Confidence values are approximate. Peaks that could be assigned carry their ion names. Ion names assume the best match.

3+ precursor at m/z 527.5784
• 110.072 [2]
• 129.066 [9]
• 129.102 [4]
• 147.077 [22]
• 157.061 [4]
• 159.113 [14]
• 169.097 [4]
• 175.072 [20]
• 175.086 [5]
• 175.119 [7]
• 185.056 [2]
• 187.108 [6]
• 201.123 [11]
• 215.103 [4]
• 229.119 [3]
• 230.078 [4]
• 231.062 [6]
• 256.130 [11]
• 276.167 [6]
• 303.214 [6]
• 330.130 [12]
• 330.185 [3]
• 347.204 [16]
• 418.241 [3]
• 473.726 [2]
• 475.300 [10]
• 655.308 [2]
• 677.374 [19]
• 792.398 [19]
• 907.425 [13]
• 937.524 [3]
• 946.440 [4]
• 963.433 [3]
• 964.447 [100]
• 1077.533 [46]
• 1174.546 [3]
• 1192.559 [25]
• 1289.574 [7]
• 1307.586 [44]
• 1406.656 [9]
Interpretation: unassigned

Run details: The sample under study is from Homo sapiens. The sample: strain: HEK293T; material: cell lysate pulldown; extract: neutravidin affinity pulldown. enzyme=trypsin. Acquisition was done on Orbitrap Exploris 480. Multiply charged fragments may be listed at their singly charged m/z, since the data were charge-deconvoluted.